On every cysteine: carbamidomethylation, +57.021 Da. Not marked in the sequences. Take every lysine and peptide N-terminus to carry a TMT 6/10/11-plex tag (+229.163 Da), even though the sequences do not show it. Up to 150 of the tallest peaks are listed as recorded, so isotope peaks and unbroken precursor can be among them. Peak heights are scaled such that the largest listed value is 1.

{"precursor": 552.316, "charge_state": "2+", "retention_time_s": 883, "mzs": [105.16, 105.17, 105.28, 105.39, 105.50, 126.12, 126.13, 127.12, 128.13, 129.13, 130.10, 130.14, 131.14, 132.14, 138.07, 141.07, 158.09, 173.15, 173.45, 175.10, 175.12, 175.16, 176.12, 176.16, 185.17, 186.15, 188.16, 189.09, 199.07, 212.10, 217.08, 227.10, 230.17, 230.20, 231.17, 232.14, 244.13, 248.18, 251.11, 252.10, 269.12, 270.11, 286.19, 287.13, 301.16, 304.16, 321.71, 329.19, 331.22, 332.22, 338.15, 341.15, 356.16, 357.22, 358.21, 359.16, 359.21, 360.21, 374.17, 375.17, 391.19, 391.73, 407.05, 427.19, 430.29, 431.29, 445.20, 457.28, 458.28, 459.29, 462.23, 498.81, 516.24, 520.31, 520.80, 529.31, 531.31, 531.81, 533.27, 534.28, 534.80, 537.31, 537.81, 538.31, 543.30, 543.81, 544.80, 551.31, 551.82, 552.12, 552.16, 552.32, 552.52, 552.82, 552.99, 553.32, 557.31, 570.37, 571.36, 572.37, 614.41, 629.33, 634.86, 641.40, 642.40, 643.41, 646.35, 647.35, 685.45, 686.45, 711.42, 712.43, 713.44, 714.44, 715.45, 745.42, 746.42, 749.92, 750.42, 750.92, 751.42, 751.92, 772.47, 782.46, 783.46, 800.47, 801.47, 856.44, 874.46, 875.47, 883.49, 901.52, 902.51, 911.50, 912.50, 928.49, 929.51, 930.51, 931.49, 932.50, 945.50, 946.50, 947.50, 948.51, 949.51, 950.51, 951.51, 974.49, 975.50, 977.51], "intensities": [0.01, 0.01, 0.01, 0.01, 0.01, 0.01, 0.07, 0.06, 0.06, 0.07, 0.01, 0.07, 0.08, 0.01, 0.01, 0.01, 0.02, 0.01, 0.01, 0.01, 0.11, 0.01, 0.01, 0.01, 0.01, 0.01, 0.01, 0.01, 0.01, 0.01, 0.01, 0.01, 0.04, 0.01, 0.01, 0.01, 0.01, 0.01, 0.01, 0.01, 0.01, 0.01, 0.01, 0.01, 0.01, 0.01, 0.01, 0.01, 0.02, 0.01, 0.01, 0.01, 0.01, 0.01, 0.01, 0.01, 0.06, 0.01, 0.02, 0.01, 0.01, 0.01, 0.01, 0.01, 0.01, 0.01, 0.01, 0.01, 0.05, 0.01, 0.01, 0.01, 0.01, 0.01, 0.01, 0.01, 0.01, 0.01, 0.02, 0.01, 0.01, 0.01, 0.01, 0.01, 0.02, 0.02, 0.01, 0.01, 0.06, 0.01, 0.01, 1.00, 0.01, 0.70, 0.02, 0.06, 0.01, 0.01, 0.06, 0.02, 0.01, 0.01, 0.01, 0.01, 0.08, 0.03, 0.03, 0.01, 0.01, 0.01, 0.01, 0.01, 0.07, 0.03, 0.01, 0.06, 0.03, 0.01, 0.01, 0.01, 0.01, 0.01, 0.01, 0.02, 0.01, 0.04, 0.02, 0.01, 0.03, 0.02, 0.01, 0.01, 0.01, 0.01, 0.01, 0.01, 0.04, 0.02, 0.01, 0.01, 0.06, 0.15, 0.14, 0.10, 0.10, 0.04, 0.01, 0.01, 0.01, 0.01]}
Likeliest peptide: EVIAASER, very high, 99%
Modified residues: only the fixed ones; Intensity explained: 75%; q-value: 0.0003; Measured neutral mass: 1102.617 Da; Order not shown by the fragments: none
Assignments: 175.12 -> y1+, 304.16 -> y2+, 391.19 -> y3+, 462.23 -> y4+, 533.27 -> y5+, 646.35 -> y6+, 745.42 -> y7+, 359.21 -> b1+, 458.28 -> b2+, 571.36 -> b3+, 642.40 -> b4+, 713.44 -> b5+, 800.47 -> b6+, 929.51 -> b7+, 158.09 -> y1-NH3+, 287.13 -> y2-NH3+, 374.17 -> y3-NH3+, 445.20 -> y4-NH3+, 516.24 -> y5-NH3+, 629.33 -> y6-NH3+, 782.46 -> b6-H2O+, 911.50 -> b7-H2O+, 331.22 -> a1+, 430.29 -> a2+, 685.45 -> a5+, 772.47 -> a6+, 901.52 -> a7+, 552.32 -> parent++, 189.09 -> SE-CO internal, 199.07 -> SE-H2O internal, 217.08 -> SE internal, 359.16 -> AASE internal, 230.17 -> cleaved tag, 126.12 -> reporter ion, 126.13 -> reporter ion, 127.12 -> reporter ion, 128.13 -> reporter ion, 129.13 -> reporter ion, 130.14 -> reporter ion, 131.14 -> reporter ion, 132.14 -> reporter ion iso1, 176.12 -> y1+ iso1, 231.17 -> cleaved tag iso1, 332.22 -> a1+ iso1, 360.21 -> b1+ iso1, 375.17 -> y3-NH3+ iso1, 431.29 -> a2+ iso1, 459.29 -> b2+ iso1, 552.82 -> parent++ iso1, 553.32 -> parent++ iso2, 572.37 -> b3+ iso1, 643.41 -> b4+ iso1, 647.35 -> y6+ iso1, 686.45 -> a5+ iso1, 714.44 -> b5+ iso1, 715.45 -> b5+ iso2, 746.42 -> y7+ iso1, 783.46 -> b6-H2O+ iso1, 801.47 -> b6+ iso1, 902.51 -> a7+ iso1, 912.50 -> b7-H2O+ iso1, 930.51 -> b7+ iso1

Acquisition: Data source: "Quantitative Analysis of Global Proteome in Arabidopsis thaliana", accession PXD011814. Sample from Arabidopsis thaliana. The sample: material: seedling. The digest was prepared with trypsin. The instrument was Q Exactive, and the fragmentation method was HCD.